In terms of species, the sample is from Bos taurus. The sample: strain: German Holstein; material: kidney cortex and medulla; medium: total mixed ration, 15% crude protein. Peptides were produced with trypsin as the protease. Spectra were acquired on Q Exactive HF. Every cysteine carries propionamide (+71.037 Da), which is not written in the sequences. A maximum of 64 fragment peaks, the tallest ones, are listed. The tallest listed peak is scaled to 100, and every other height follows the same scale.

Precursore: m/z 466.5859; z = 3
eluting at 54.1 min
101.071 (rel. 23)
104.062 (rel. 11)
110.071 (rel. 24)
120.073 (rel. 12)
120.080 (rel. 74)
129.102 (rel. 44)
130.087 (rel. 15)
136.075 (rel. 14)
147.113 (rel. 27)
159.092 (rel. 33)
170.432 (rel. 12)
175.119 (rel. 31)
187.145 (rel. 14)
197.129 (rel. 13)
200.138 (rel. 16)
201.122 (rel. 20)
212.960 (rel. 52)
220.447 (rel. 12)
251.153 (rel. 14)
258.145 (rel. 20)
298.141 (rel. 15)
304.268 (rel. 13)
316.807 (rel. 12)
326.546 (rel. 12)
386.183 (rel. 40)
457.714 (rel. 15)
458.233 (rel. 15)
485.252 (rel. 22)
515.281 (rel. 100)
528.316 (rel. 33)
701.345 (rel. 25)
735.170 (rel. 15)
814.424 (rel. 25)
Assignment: WAQVVLADPEAAK
Certainty: 0.99
Other candidates: none close
Mods: none | Calculated mass: 1396.7351 Da | Error: +0.6 ppm | Intensity explained: 52% | Backbone bonds with an ion: 6 of 12 | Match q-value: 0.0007 | Stretches of unproven order: W1-Q3, A7-D8, P9-A12
What each peak is: {"Imm-Q": 101.071, "y1-H2O": 129.102, "y1-NH3": 130.087, "y1": 147.113, "Imm-W": 159.092, "y2-H2O": 200.138, "y2-NH3": 201.122, "y5^2+": 258.145, "internal-PEA": 298.141, "b3": 386.183, "b4": 485.252, "y5": 515.281, "y7": 701.345, "y8": 814.424}